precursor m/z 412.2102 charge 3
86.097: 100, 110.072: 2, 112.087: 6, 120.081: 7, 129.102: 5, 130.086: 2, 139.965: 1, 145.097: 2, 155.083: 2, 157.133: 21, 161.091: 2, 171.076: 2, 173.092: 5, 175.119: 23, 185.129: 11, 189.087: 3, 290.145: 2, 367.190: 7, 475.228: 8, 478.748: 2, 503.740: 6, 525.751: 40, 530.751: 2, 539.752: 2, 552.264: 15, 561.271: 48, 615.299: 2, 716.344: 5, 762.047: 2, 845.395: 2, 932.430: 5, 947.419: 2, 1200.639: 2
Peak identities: 86.097 -> immonium L/I; 112.087 -> immonium R-NH3; 145.097 -> int(AT-CO); 155.083 -> int(AT-H2O); 157.133 -> a2; 161.091 -> int(TS-CO); 171.076 -> int(TS-H2O); 173.092 -> int(AT); 175.119 -> y1; 185.129 -> b2; 189.087 -> int(TS); 290.145 -> y2; 367.190 -> y5^2; 475.228 -> y7^2; 525.751 -> y8^2; 530.751 -> b9^2; 552.264 -> y9-H2O^2; 561.271 -> y9^2; 615.299 -> y4-NH3; 716.344 -> y5-NH3; 845.395 -> y6-NH3; 932.430 -> y7-NH3
Sequence: IATSETWRDR - 0.99
Calculated mass: 1233.6102 Da
Taxon: Caulobacter vibrioides
Observed mass: 1233.609 Da
Stretches of unproven order: S4-E5, T6-R8

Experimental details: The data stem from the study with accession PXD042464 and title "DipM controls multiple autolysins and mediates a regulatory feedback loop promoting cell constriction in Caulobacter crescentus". The origin of the sample is Caulobacter vibrioides. Recorded for this sample: strain: NA1000 derivative; material: cells; extract: anti-FLAG co-immunoprecipitation after formaldehyde crosslinking. Enzyme used for proteolysis: trypsin. The measurements used Q Exactive Plus as the mass spectrometer and HCD for fragmentation.